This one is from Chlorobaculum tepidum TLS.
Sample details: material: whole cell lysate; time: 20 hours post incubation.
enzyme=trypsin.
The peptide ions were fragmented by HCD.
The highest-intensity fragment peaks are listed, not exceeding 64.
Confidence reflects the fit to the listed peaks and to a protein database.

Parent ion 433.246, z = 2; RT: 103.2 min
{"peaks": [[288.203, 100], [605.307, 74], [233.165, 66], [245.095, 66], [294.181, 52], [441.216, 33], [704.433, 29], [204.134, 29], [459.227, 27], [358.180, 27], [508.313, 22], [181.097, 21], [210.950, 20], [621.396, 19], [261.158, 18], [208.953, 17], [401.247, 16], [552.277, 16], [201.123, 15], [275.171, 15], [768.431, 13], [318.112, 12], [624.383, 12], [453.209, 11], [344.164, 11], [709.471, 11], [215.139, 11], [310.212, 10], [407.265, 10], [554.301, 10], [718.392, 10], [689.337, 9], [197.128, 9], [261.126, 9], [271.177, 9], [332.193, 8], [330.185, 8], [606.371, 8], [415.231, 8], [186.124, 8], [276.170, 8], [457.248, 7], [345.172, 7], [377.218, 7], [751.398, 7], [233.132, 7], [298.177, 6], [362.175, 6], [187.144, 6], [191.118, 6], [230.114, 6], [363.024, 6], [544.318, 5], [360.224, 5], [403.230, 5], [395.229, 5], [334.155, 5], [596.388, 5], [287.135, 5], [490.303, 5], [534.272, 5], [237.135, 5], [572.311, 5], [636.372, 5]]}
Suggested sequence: PM(ox)ITIFK (high)
PTMs: oxidation on M2
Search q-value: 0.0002
Protein's organism: Chlorobaculum tepidum
Peak labels: 245.10 (b2), 294.18 (y2), 441.22 (b4-H2O), 704.43 (y6-CH4SO), 459.23 (b4), 358.18 (b3), 508.31 (y4), 181.10 (b2-CH4SO), 621.40 (y5), 401.25 (parent-CH4SO++), 768.43 (y6), 344.16 (int(M(ox)IT-H2O)), 407.27 (y3), 554.30 (b5-H2O), 330.19 (a3), 276.17 (y2-H2O), 751.40 (y6-NH3), 362.18 (int(M(ox)IT)), 544.32 (a5), 395.23 (b4-CH4SO), 490.30 (y4-H2O), 572.31 (b5)